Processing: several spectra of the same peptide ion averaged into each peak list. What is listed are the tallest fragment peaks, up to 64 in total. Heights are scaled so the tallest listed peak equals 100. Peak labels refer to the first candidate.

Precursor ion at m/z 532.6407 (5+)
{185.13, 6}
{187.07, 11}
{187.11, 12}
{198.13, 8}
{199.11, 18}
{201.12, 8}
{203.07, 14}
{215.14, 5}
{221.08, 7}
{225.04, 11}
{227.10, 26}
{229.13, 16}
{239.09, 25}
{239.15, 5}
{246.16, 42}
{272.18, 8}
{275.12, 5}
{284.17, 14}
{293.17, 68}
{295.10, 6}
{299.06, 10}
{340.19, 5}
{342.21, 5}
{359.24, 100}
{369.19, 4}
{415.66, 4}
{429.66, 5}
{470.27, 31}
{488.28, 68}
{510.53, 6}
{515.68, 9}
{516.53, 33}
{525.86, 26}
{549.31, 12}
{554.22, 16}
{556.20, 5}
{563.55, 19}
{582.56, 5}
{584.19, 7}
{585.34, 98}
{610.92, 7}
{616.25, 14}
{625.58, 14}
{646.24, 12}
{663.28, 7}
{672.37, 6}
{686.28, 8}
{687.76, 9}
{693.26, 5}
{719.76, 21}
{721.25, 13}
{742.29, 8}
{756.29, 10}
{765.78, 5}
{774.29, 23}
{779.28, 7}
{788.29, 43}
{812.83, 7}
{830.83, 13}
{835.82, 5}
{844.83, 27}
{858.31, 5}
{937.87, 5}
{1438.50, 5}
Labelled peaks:
246.16: y2
359.24: y3
488.28: y4
585.34: y5
293.17: y5^2
672.37: y6
203.07: b2
584.19: b5
721.25: b6
858.31: b7
429.66: b7^2
515.68: b9^2
646.24: b11^2
1438.50: b12
719.76: b12^2
788.29: b13^2
525.86: b13^3
844.83: b14^2
563.55: b14^3
937.87: b15^2
625.58: b15^3
663.28: b16^3
229.13: y2-17
342.21: y3-17
470.27: y4-18
284.17: y5-18^2
779.28: b13-18^2
835.82: b14-18^2
556.20: a5
693.26: a6
185.13: int(IA)
199.11: int(PE-28)
201.12: int(LS)
227.10: int(PE)
275.12: int(HH)
340.19: int(PEI)
Top candidate: SDEDHHHGDFNM[Oxidation]HLWLSPEIAR
Confidence: 99%
Competing matches: none close
Modified residues: oxidation on M12
Intensity explained: 72%
Backbone bonds with an ion: 15 of 21
Protein match: High-affinity zinc uptake system protein ZnuA (znuA, P39172)
Position in protein: 131-152
Species: Escherichia coli

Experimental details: Material from Escherichia coli was analysed. The fragments were produced by HCD.